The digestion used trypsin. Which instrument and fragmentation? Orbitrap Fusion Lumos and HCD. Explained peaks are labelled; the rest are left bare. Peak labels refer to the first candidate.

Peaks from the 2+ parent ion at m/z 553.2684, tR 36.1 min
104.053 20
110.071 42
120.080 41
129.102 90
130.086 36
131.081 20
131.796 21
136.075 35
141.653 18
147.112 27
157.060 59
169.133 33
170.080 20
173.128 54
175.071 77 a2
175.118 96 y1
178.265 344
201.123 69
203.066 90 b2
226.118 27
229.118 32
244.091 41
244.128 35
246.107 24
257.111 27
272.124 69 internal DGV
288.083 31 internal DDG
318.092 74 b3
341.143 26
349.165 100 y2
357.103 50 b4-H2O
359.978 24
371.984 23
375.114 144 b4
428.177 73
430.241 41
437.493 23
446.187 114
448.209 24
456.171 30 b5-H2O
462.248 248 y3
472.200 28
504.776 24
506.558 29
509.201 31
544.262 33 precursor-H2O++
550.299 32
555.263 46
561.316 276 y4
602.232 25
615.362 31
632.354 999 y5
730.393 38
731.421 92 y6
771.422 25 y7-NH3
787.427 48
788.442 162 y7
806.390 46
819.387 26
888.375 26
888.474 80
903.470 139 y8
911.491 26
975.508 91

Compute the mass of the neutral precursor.
Mass (neutral) 1104.522 Da, computed as (m/z − 1.00728) × 2.

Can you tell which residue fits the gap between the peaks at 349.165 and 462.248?
The gap comes to 113.083. The residue that fits is leucine or isoleucine (L/I), residue mass 113.084.

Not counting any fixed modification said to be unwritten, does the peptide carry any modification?
Yes, this peptide carries propionamide on C9.

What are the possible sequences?
SDDGVAVIC(+71.04)R 0.90

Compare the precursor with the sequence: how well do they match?
The theoretical value, m/z 553.2690, yields a relative error of -1.0 ppm.

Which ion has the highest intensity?
For m/z 632.354, the assignment is y5: the last 5 residues (AVICR), charge 1+.

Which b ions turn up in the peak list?
b2, b3 and b4.